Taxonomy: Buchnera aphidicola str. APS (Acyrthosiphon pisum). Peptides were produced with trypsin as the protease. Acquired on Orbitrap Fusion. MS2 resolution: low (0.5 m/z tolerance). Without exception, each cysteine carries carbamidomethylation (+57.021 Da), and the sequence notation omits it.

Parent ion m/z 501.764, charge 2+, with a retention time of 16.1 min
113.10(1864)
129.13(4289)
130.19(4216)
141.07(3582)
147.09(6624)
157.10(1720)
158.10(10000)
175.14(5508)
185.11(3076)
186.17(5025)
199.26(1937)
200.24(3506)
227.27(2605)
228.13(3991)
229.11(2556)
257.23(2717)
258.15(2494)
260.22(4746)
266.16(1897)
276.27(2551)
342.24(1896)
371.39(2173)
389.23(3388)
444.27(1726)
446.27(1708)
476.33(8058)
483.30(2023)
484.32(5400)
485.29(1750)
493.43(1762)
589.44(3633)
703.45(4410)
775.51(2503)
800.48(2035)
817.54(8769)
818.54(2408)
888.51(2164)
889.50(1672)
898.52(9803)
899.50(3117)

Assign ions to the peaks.
y1 +K = 147.09, y2 +I = 260.22, y3 +E = 389.23, y4 +S = 476.33, y5 +L = 589.44, y6 +N = 703.45, y7 +N = 817.54, y8 +A = 888.51, b2 +NA = 186.17, y1-H2O = 129.13, y7-NH3 = 800.48, a2 = 158.10, y7 isotope = 818.54

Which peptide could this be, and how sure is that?
NANNLSEIK
Conf.: 99%
Next best: n/a

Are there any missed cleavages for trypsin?
No site was missed.

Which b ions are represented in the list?
b2.